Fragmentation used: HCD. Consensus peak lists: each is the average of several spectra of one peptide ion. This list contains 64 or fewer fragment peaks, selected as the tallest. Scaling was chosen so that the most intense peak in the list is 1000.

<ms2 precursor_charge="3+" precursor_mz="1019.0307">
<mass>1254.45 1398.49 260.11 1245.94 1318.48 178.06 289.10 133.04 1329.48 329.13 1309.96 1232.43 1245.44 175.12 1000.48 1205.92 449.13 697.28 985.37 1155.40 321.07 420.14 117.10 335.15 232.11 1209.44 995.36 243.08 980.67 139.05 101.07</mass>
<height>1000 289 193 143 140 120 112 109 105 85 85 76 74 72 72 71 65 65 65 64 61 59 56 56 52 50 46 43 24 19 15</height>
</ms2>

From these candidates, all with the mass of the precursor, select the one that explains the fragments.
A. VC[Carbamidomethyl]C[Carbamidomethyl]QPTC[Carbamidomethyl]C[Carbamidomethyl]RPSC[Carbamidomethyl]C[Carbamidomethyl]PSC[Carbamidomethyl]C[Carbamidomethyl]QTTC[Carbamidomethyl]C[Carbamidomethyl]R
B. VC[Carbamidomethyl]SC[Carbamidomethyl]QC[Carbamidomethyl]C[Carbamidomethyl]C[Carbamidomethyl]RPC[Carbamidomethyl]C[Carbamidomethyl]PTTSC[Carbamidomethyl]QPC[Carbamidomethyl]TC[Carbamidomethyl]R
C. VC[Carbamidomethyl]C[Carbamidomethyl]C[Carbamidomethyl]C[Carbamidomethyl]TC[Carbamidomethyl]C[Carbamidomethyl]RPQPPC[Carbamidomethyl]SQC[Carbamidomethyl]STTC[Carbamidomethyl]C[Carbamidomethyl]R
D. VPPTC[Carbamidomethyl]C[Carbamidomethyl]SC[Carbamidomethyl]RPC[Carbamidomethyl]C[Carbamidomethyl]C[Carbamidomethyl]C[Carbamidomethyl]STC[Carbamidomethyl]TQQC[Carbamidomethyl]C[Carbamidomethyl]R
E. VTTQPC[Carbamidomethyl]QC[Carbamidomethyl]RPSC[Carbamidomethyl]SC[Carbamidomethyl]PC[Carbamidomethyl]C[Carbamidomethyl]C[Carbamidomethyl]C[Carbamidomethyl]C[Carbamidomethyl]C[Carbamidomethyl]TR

A. Tally of matched b and y ions: 14 for A, 4 for B, 7 for C, 2 for D and 1 for E.

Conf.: 0.99
Peak identities: 1254.45 = y19²⁺, 1398.49 = y21²⁺, 260.11 = b2, 1245.94 = y19-NH3²⁺, 1318.48 = y20²⁺, 289.10 = int C[Carbamidomethyl]Q, 133.04 = immonium C(cam), 1329.48 = y10, 1309.96 = y20-NH3²⁺, 1232.43 = y9, 1245.44 = y19-H2O²⁺, 175.12 = y1, 1205.92 = y18²⁺, 449.13 = int C[Carbamidomethyl]C[Carbamidomethyl]Q, 697.28 = y5, 985.37 = y7, 1155.40 = y17²⁺, 321.07 = int C[Carbamidomethyl]C[Carbamidomethyl], 420.14 = b3, 335.15 = y2, 232.11 = a2, 995.36 = y15²⁺, 101.07 = immonium Q